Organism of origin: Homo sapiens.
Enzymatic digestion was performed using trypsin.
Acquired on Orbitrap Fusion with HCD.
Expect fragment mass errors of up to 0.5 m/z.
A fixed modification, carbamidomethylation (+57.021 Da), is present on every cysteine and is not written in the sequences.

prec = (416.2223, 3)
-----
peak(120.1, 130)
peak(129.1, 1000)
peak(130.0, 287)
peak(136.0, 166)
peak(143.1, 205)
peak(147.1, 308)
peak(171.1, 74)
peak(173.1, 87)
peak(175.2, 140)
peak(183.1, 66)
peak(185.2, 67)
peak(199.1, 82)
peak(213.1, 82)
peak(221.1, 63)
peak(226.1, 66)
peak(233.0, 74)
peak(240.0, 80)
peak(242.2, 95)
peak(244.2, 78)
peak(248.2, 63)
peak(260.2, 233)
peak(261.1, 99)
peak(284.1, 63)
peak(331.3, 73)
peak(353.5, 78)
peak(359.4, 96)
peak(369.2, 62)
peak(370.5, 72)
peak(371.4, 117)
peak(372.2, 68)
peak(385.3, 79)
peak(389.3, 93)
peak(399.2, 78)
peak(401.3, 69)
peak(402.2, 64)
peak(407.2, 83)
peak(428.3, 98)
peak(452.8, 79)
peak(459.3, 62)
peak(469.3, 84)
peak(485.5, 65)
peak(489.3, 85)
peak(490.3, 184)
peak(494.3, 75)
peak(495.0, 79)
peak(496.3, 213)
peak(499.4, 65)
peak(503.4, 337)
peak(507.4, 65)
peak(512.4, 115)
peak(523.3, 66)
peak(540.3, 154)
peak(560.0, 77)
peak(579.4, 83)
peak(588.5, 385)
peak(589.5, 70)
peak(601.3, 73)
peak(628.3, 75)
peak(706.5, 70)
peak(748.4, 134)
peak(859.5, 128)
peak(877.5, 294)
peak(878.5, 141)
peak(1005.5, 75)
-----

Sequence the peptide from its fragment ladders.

Precursor at m/z 416.2223 and 3+, hence neutral mass 1245.645 Da.

From the C-terminus, the y series, with water plus one proton (19.018) as its origin:
y1 147.1: +128.1 = K/Q
y2 260.2: +113.1 = L/I
y3 389.3: +129.1 = E
y4 490.3: +101.0 = T
y6 748.4: +258.1 = a mass that would fit E + E
y7 877.5: +129.1 = E
y8 1005.5: +128.0 = K/Q
Subtract the last y ion from the whole peptide (MH+): 241.2 = a gap consistent with K/Q + L/I

b series, reading in from the N-terminus, initial value a proton (1.007):
b? 129.1: +128.1 = a gap consistent with K/Q, or A + G
b? 242.2: +113.1 = L/I
b? 499.4: +257.2 = a gap consistent with A + W, or C(+57.02) + P, or E + K/Q, or R + T
b? 628.3: +128.9 = E

From b 628.3, y 490.3 and the neutral mass: 129.1 = E

These singly charged ions give only part of the sequence: [128.1]L(K/Q)EEETEL(K/Q). Leu and Ile weigh the same, so both are written L.

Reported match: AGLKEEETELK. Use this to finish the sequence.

128.1 = AG (calculated 128.059)
Whole peptide: calculated 1245.645 Da, measured 1245.645.

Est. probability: 0.99
Peak labels:
129.1,b2
588.5,y10^2+
503.4,y8^2+
147.1,y1
877.5,y7
260.2,y2
490.3,y4
878.5,y7 13C
748.4,y6
859.5,y7-H2O
242.2,b3
389.3,y3
579.4,y10-H2O^2+
560.0,y9^2+
628.3,b6
1005.5,y8
601.3,y5-H2O
499.4,b5